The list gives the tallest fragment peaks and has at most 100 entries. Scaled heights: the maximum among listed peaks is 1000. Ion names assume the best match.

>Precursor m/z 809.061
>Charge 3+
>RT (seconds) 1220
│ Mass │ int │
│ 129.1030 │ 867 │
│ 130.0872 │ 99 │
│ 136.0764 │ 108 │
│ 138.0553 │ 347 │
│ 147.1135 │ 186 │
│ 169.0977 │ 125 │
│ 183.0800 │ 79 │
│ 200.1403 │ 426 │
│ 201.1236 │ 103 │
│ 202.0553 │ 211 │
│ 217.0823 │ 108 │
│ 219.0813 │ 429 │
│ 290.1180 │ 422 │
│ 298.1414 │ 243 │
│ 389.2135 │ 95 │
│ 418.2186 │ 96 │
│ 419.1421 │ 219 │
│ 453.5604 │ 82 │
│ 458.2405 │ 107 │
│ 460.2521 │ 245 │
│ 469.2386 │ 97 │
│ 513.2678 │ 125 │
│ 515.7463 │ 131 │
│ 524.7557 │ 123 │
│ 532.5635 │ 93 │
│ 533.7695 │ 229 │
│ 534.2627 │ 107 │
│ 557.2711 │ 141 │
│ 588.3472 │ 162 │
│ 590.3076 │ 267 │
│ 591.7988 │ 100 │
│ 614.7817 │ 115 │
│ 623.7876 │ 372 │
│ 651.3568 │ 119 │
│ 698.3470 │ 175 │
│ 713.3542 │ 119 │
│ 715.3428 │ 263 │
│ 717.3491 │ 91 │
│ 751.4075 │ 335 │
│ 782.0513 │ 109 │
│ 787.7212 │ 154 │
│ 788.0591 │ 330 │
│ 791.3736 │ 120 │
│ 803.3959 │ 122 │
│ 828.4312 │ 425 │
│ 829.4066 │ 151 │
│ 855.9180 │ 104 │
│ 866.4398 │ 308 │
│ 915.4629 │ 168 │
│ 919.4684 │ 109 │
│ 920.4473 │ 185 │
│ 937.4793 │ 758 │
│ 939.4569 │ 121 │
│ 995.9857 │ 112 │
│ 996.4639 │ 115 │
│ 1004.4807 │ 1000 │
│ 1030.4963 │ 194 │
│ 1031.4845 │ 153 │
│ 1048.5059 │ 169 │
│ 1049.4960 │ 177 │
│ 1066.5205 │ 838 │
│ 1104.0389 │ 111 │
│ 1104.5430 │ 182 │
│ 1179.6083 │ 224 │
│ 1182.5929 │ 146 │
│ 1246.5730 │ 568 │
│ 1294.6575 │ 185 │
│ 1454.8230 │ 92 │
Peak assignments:
147.1135,y1 +K
389.2135,y3 +NQ
460.2521,y4 +A
588.3472,y5 +K
751.4075,y6 +Y
866.4398,y7 +D
937.4793,y8 +A
469.2386,y8 2+
1066.5205,y9 +E
533.7695,y9 2+
1179.6083,y10 +I
590.3076,y10 2+
698.3470,y12 2+ +TD
855.9180,y15 2+ +ISD
920.4473,y16 2+ +E
1004.4807,y18 2+ +PA
1104.0389,y20 2+ +AK
219.0813,b2 +AM(ox)
290.1180,b3 +A
418.2186,b4 +K
715.3428,b7 +PAE
828.4312,b8 +I
915.4629,b9 +S
458.2405,b9 2+
1030.4963,b10 +D
515.7463,b10 2+
1246.5730,b12 +TD
623.7876,b12 2+
129.1030,y1-H2O
130.0872,y1-NH3
919.4684,y8-H2O
1048.5059,y9-H2O
1049.4960,y9-NH3
524.7557,y9-H2O 2+
557.2711,b11-H2O 2+
614.7817,b12-H2O 2+
803.3959,parent-NH3 3+
169.0977,int PA
200.1403,int AK
201.1236,int IS
217.0823,int DT
298.1414,int PAE
419.1421,int SDTD
136.0764,imm Y
1104.5430,y20 2+ iso1
Leading candidate: AM(ox)AKPAEISDTDIEADYKANQK - 99%
PTMs: oxidation on M2
Formula: C102H165N27O39S
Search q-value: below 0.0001
Source protein: Periplasmic chaperone PpiD (C3Y92_03140, A0A4P6HMG5)
Location: 238-259
Residues the ladder does not order: A1-M2, P5-A6, T11-D12, N20-Q21

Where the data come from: Conditions of this sample: material: cells; genotype: wild type; treatment: electron donor: methanol; dose: 20 mM; medium: sulfate basal medium with cobalt and vitamin B12; time: mid-exponential phase. Proteins were subjected to digestion with trypsin. Instrument and fragmentation method: Orbitrap Exploris 480, HCD.